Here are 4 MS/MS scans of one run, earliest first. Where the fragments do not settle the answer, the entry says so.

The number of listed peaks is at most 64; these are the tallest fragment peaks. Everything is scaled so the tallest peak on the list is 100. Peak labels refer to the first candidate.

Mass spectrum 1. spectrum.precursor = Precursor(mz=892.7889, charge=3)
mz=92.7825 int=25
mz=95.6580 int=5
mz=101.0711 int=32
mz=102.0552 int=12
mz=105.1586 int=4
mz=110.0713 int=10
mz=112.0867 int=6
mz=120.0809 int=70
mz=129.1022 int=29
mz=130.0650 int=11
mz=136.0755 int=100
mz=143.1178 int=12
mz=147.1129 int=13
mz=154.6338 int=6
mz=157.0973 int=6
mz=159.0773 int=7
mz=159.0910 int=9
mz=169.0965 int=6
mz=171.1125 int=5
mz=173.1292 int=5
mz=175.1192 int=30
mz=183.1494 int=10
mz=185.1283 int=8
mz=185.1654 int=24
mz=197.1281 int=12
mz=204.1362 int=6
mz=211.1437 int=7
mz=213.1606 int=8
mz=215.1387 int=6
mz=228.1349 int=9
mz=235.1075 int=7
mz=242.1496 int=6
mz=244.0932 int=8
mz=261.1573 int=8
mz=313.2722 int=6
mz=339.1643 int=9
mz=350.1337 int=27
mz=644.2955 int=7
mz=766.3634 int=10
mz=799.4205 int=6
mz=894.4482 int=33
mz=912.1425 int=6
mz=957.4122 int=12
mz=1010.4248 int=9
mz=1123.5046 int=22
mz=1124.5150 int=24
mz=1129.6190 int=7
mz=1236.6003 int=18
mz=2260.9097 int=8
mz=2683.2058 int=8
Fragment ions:
147.1129: y1
204.1362: y2
261.1573: y3
1010.4248: y11
1123.5046: y12
1236.6003: y13
129.1022: y1-H2O
120.0809: immonium F
159.0910: immonium W
1124.5150: y12 isotope
Proposed sequence: (+43.01)-MKGFTATLFLWTLIFPSC(+57.02)SGGGGGK, probability 0.90
Mass error: +7.8 ppm | Share of listed intensity explained: 28%

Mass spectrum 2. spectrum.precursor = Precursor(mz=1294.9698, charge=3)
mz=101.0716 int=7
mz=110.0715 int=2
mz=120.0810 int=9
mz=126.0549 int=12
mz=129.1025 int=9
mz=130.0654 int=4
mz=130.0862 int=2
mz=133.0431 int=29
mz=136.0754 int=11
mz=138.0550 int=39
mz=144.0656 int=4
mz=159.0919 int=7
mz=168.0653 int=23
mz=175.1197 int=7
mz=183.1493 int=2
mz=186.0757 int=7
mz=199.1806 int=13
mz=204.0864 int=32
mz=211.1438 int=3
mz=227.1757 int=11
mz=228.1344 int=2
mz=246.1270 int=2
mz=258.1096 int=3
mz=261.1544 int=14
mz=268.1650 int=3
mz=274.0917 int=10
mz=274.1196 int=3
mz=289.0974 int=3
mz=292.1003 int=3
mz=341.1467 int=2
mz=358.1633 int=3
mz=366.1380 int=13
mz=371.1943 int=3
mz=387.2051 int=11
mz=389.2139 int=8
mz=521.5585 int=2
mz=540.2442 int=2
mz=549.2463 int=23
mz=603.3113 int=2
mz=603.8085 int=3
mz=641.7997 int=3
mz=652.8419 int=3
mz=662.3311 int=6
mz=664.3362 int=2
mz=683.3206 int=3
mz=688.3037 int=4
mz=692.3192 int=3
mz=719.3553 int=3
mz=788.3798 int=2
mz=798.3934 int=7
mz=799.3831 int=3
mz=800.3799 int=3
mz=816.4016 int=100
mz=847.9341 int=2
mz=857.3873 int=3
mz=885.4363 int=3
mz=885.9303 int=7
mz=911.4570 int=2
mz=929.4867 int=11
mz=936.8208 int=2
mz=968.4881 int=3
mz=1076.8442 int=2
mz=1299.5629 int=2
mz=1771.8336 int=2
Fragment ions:
261.1544: y3
389.2139: y4
549.2463: y5
662.3311: y6
719.3553: y7
816.4016: y8
929.4867: y9
227.1757: b2
387.2051: b3
129.1025: y1-H2O
130.0862: y1-NH3
799.3831: y8-NH3
199.1806: a2
183.1493: internal-PI-CO
211.1438: internal-PI
246.1270: internal-LC(+57.02)-CO
258.1096: internal-QE
268.1650: internal-LPG
274.1196: internal-LC(+57.02)
289.0974: internal-C(+57.02)Q
341.1467: internal-PGGE
358.1633: internal-LED
371.1943: internal-QEL
101.0716: immonium Q
120.0810: immonium F
133.0431: immonium C(cam)
800.3799: y8-NH3 isotope
Proposed sequence: ILC(+57.02)PGGEGFRPNPITVILEDIDEC(+57.02)QELPGLC(+57.02)QGGK at M+1, probability 0.75 / ILC(+57.02)PGGEGFRPN(+0.98)PITVILEDIDEC(+57.02)QELPGLC(+57.02)QGGK, probability 0.10 / ILC(+57.02)PGGEGFRPNPITVILEDIDEC(+57.02)Q(+0.98)ELPGLC(+57.02)QGGK, probability 0.05

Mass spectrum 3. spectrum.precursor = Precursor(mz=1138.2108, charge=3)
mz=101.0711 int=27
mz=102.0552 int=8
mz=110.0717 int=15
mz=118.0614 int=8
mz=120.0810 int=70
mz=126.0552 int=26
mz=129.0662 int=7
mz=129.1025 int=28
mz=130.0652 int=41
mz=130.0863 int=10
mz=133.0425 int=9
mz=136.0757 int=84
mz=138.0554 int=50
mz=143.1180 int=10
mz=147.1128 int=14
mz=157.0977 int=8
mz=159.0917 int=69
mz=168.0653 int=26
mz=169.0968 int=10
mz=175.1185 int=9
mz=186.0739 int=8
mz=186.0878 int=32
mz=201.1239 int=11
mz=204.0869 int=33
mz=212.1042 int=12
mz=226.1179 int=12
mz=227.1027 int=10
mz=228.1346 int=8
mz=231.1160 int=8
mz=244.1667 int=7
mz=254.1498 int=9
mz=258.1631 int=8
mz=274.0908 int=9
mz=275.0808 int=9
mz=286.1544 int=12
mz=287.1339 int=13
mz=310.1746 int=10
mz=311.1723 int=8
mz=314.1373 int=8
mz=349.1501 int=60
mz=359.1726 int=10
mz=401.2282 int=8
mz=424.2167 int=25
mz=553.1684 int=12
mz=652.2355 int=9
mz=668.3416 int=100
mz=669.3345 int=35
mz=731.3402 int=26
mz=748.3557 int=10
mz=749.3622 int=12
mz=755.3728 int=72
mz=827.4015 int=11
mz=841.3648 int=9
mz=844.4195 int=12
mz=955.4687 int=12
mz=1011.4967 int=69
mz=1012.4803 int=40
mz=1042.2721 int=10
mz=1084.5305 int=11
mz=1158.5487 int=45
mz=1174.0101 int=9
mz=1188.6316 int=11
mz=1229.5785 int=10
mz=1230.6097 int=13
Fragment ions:
147.1128: y1
310.1746: y2
424.2167: y4
668.3416: y6
755.3728: y7
1011.4967: y10
1158.5487: y11
186.0878: b2
349.1501: b3
748.3557: b7
129.1025: y1-H2O
130.0863: y1-NH3
731.3402: b7-NH3
844.4195: b8-NH3
129.0662: internal-AG
201.1239: internal-LS
275.0808: internal-NC(+57.02)
286.1544: internal-VW
287.1339: internal-SQA
359.1726: internal-PFGG
553.1684: internal-NC(+57.02)YD
101.0711: immonium Q
120.0810: immonium F
133.0425: immonium C(cam)
136.0757: immonium Y
159.0917: immonium W
749.3622: b7 isotope
Proposed sequence: ANYLSQALQAGTVWVNC(+57.02)YDVFGAQSPFGGYK at M+1, probability 0.80 / none of these, probability 0.20

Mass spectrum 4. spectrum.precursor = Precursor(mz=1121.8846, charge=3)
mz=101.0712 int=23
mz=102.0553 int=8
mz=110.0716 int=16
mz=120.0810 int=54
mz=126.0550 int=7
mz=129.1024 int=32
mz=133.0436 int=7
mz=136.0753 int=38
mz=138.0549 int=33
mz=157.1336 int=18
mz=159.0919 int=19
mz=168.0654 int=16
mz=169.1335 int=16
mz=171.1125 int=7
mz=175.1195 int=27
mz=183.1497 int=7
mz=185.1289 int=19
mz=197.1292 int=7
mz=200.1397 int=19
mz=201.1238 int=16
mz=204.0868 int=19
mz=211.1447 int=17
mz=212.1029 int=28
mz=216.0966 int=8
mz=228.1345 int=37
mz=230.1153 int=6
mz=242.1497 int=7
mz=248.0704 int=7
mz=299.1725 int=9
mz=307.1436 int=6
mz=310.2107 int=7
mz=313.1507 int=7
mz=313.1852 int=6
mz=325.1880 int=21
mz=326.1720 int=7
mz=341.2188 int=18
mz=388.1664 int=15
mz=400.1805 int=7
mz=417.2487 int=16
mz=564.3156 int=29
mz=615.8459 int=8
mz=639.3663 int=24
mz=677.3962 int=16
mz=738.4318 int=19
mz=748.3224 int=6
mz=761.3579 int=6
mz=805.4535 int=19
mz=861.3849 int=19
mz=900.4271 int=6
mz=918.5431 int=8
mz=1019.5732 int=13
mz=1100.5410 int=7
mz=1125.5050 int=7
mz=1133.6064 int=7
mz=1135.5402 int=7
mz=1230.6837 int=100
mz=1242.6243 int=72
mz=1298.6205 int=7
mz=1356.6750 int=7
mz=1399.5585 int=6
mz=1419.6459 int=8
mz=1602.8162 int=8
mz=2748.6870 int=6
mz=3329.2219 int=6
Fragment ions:
175.1195: y1
417.2487: y3
564.3156: y4
677.3962: y5
805.4535: y6
918.5431: y7
1230.6837: y10
615.8459: y10^2+
185.1289: b2
748.3224: b7
861.3849: b8
1419.6459: b13
157.1336: a2
299.1725: internal-GQI
313.1507: internal-PNT
325.1880: internal-LPN
326.1720: internal-DLP
400.1805: internal-LGDN
101.0712: immonium Q
102.0553: immonium E
120.0810: immonium F
133.0436: immonium C(cam)
Proposed sequence: AISC(+57.02)MGQIIC(+57.02)N(+0.98)LGDNLGSDLPNTLQIFLER, probability 0.70 / AISC(+57.02)MGQIIC(+57.02)NLGDN(+0.98)LGSDLPNTLQIFLER, probability 0.15 / none of these, probability 0.15
Too few site-determining ions to place the modification firmly.

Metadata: Organism: Homo sapiens. Culture supernatants and isolated exosomes from mock- or RSV-infected epithelial cells; quantitative shotgun proteomics on a Q Exactive. The protein sample was treated with trypsin for digestion. Fragmentation by HCD.